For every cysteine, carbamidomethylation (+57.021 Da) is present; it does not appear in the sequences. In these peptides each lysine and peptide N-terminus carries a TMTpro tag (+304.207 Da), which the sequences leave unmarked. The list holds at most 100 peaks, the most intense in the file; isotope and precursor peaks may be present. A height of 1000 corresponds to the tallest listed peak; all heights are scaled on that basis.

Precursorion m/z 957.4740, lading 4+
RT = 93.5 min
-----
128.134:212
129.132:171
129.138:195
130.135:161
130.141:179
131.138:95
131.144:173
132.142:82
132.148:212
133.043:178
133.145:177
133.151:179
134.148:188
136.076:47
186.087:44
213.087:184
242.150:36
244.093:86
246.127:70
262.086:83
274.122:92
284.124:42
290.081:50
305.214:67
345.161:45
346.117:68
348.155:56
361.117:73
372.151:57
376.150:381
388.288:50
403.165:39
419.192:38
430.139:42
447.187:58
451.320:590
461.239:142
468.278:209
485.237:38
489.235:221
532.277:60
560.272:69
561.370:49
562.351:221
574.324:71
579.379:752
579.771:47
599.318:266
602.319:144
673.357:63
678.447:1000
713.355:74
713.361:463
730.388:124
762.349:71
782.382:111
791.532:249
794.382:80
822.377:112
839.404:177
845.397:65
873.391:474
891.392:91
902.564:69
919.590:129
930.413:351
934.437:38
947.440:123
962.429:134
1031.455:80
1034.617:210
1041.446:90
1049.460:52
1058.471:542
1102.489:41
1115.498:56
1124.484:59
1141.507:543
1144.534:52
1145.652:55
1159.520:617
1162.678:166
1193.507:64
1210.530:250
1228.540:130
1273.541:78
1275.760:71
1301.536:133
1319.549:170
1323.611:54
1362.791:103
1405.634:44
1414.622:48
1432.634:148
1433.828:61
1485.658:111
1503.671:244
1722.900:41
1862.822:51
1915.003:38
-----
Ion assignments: 451.320 y(1) +K | 579.379 y(2) +Q | 678.447 y(3) +V | 791.532 y(4) +I | 919.590 y(5) +Q | 1034.617 y(6) +D | 1162.678 y(7) +Q | 1275.760 y(8) +L | 1362.791 y(9) +S | 1433.828 y(10) +A | 1722.900 y(12) +CE | 468.278 b(1) +Y | 599.318 b(2) +M | 713.361 b(3) +N | 873.391 b(4) +C | 930.413 b(5) +G | 1058.471 b(6) +Q | 1159.520 b(7) +T | 1319.549 b(8) +C | 1432.634 b(9) +I | 1503.671 b(10) +A | 561.370 y(2)-H2O | 562.351 y(2)-NH3 | 902.564 y(5)-NH3 | 1145.652 y(7)-NH3 | 1041.446 b(6)-NH3 | 1141.507 b(7)-H2O | 1301.536 b(8)-H2O | 1414.622 b(9)-H2O | 1485.658 b(10)-H2O | 845.397 a(4) | 186.087 internal GQ | 213.087 internal PD | 242.150 internal LQ | 244.093 internal QD | 246.127 internal CI-CO | 262.086 internal TC | 274.122 internal CI | 284.124 internal APD | 290.081 internal CE | 345.161 internal CIA | 346.117 internal CGQ | 361.117 internal CEA | 372.151 internal QDQ | 376.150 internal PDY | 403.165 internal LCE | 447.187 internal APDY | 485.237 internal LQDQ | 489.235 internal PDYI | 602.319 internal PDYIL | 762.349 internal PDYILC | 133.043 imm C(cam) | 136.076 imm Y | 305.214 intact tag | 128.134 tag reporter | 129.132 tag reporter | 129.138 tag reporter | 130.135 tag reporter | 130.141 tag reporter | 131.138 tag reporter | 131.144 tag reporter | 132.142 tag reporter | 132.148 tag reporter | 133.145 tag reporter | 133.151 tag reporter | 134.148 tag reporter
Possible sequences:
1. YMNCGQTCIAPDYILCEASLQDQIVQK [confident, 99%]
Modifications: only the fixed ones
Formula: C152[13C]14H266N38[15N]4O52S4
Monoisotopic mass: 3825.8695 Da
Bond coverage: 21 of 26
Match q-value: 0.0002
Species: Rattus norvegicus
Neutral mass: 3825.867 Da
Order taken from the database: P11-L15, C16-E17

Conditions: Derived from Rattus norvegicus. Sample conditions: material: hippocampus; time: aged (70 weeks old at start); tmt mix: ethanol gavage and water gavage rats; fraction: 1. The digest was prepared with trypsin. Tandem mass spectra were obtained on Q Exactive HF.